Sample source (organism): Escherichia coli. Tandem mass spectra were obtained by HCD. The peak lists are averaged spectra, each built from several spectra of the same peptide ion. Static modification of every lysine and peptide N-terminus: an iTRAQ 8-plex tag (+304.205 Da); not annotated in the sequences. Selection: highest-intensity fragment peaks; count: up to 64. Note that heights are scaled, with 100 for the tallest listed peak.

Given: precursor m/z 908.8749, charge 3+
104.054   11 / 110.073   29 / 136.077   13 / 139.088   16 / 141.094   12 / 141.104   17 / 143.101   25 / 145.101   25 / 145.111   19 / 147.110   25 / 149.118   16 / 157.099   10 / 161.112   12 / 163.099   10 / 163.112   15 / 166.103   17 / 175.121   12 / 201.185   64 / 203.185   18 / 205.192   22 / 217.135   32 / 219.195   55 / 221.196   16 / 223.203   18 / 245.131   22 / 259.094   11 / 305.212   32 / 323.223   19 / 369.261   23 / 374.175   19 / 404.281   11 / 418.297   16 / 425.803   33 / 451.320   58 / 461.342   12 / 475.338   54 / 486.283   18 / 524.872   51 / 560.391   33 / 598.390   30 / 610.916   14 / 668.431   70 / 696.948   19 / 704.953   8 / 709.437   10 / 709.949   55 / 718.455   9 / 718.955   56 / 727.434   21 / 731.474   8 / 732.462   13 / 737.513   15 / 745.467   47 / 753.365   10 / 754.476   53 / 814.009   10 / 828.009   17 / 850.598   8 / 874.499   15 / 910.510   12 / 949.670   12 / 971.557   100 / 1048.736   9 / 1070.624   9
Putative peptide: KLVVATDTAFVPFEFK [confident, 99%]
Mods: only the fixed ones | Monoisotopic mass: 2723.6030 Da | From protein: Glutamine-binding periplasmic protein (glnH, P0AEQ3)
Explained peaks:
971.557	y5
668.431	b7^2
451.320	y1
718.955	b8^2
709.949	b8-H2O^2
475.338	b3^2
754.476	b9^2
524.872	b4^2
745.467	b9-H2O^2
560.391	b5^2
425.803	b2^2
217.135	internal-PF-CO
305.212	intact tag
598.390	y2
369.261	b1^2
245.131	internal-PF
727.434	y3
374.175	internal-PFE
486.283	y5^2
828.009	b10^2
737.513	b1
874.499	y4
610.916	b6^2
949.670	b3
1048.736	b4
1070.624	y6
850.598	b2